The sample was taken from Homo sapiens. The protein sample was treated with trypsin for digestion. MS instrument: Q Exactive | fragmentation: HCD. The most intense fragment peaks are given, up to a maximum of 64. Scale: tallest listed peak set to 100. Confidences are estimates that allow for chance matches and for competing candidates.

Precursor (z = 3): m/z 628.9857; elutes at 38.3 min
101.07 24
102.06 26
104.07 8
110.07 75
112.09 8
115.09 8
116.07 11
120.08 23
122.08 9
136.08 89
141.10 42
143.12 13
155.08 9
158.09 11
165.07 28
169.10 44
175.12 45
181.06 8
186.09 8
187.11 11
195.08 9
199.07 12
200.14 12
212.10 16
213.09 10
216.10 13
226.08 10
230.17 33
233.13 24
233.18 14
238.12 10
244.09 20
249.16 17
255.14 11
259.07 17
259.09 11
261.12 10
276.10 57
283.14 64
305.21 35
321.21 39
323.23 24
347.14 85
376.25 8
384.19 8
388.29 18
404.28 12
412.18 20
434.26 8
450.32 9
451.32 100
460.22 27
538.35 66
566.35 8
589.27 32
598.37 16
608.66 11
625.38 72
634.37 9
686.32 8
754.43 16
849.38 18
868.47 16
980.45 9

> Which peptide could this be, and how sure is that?
M[Oxidation]QALEPYPANESSK[TMTpro] - 90%

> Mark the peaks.
Q immonium (101.07), E immonium (102.06), Y immonium (136.08), b2-CH4SO+ (212.10), b2-NH3+ (259.07), b2+ (276.10), b3-CH4SO+ (283.14), intact tag (305.21), b3+ (347.14), PANE internal (412.18), y1+ (451.32), b4+ (460.22), y2+ (538.35), b5+ (589.27), y3+ (625.38), b6+ (686.32), y4+ (754.43), b7+ (849.38), y5+ (868.47)

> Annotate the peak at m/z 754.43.
m/z 754.43 is due to y4+, that is, the last 4 residues (ESSK), charge 1+.

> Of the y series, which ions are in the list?
y1, y2, y3, y4 and y5.

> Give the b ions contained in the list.
b2, b3, b4, b5, b6 and b7.

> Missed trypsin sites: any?
Missed cleavages: none.